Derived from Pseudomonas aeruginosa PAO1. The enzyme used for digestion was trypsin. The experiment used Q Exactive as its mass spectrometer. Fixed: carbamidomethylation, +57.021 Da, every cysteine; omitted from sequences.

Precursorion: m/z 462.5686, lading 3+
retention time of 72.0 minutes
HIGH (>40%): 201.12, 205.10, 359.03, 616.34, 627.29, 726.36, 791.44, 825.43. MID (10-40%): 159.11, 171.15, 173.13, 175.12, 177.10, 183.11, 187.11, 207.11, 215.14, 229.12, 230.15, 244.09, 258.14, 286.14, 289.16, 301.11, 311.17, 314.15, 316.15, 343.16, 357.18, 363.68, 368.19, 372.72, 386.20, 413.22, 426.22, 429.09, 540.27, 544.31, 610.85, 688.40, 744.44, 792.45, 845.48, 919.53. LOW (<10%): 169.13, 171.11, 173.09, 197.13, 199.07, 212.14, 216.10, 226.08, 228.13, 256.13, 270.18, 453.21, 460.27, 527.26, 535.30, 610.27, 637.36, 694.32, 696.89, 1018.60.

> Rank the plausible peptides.
- FGADGIVVSNHGGR (99%)

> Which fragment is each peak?
  175.12 y1
  177.10 a2
  205.10 b2
  244.09 internal GAD
  270.18 internal GIV
  286.14 internal DGI
  289.16 y3
  301.11 internal GADG
  314.15 y6++
  357.18 internal ADGI
  363.68 y7++
  413.22 y8++
  426.22 y4
  540.27 y5
  610.27 y6-NH3
  627.29 y6
  726.36 y7
  825.43 y8

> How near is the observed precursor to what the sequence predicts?
Error -0.6 ppm vs. calculated m/z 462.5689.

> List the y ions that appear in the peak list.
y1, y3, y4, y5, y6, y7 and y8.